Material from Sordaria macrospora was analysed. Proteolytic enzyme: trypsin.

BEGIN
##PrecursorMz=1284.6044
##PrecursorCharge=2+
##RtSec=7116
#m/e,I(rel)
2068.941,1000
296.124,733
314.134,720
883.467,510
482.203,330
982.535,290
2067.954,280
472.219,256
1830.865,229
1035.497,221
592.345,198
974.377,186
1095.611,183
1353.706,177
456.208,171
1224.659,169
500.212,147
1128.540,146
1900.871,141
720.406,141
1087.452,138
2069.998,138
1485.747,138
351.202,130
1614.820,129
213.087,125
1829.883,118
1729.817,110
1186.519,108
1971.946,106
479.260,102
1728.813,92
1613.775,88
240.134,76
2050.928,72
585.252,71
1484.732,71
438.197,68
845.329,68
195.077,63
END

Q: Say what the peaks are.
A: 351.202 -> y_3 | 479.260 -> y_4 | 592.345 -> y_5 | 720.406 -> y_6 | 883.467 -> y_7 | 982.535 -> y_8 | 1095.611 -> y_9 | 1224.659 -> y_10 | 1353.706 -> y_11 | 1484.732 -> y_12 | 1613.775 -> y_13 | 1728.813 -> y_14 | 1829.883 -> y_15 | 1971.946 -> y_17 | 213.087 -> b_2 | 314.134 -> b_3 | 500.212 -> b_4 | 195.077 -> b_2-H2O | 296.124 -> b_3-H2O | 482.203 -> b_4-H2O | 472.219 -> a_4 | 240.134 -> int(PAA) | 456.208 -> int(PAATD) | 585.252 -> int(PAATDE) | 1729.817 -> y_14 isotope

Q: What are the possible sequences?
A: {"DPTWPAATDEMEEIVYQLQGFK": "99%"}

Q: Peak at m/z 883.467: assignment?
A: m/z 883.467, ion y_7, the last 7 residues (YQLQGFK), charge 1+.

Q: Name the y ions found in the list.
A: y3, y4, y5, y6, y7, y8, y9, y10, y11, y12, y13, y14, y15 and y17.

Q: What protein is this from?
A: Uncharacterized protein (SMACR_02523, A0A8S8ZLI7), residues 22 to 43.

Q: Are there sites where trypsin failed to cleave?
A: Zero missed sites.